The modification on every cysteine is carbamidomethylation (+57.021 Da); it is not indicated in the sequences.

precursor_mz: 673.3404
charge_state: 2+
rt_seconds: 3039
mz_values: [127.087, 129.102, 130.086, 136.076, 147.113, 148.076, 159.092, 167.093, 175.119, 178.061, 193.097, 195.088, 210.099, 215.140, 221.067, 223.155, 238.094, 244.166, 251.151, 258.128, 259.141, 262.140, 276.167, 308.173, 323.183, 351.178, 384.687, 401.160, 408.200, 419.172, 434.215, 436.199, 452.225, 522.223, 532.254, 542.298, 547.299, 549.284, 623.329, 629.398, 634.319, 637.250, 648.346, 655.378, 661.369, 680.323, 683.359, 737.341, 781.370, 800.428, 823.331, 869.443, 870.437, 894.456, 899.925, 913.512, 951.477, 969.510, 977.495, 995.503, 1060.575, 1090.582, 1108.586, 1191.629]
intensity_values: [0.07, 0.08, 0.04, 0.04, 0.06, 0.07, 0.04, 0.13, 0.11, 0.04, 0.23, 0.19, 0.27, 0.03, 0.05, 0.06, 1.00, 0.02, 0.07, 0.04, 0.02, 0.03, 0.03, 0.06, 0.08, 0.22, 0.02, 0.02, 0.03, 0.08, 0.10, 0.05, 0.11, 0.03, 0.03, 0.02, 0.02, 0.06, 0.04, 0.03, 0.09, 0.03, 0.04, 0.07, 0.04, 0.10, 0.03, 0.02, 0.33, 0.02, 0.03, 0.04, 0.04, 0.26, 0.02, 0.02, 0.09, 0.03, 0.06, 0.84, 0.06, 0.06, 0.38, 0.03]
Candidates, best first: {"(carb)-GHLTLTMLCTR": "99%"}
Mods: carbamylation on the N-terminus | Elemental formula: C55H96N18O17S2 | Calculated mass: 1344.6642 Da | Bond coverage: 10 of 10 | Protein match: Serine protease 57 (PRSS57, Q6UWY2) | Position in protein: 194-204 | Observed mass: 1344.666 Da
Marked peaks: {"175.119": "y1", "210.099": "a2", "215.140": "int LT", "223.155": "int HL-CO", "238.094": "b2", "251.151": "int HL", "259.141": "y2-NH3", "276.167": "y2", "323.183": "a3", "351.178": "b3", "419.172": "y3-NH3", "434.215": "b4-H2O", "436.199": "y3", "452.225": "b4", "532.254": "y4-NH3", "547.299": "b5-H2O", "549.284": "y4", "623.329": "y10^2", "648.346": "b6-H2O", "680.323": "y5", "781.370": "y6", "894.456": "y7", "977.495": "y8-H2O", "995.503": "y8", "1090.582": "y9-H2O", "1108.586": "y9"}

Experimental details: The sample analysed here came from Homo sapiens. The proteins were cleaved with trypsin. Fragment ions were generated by HCD.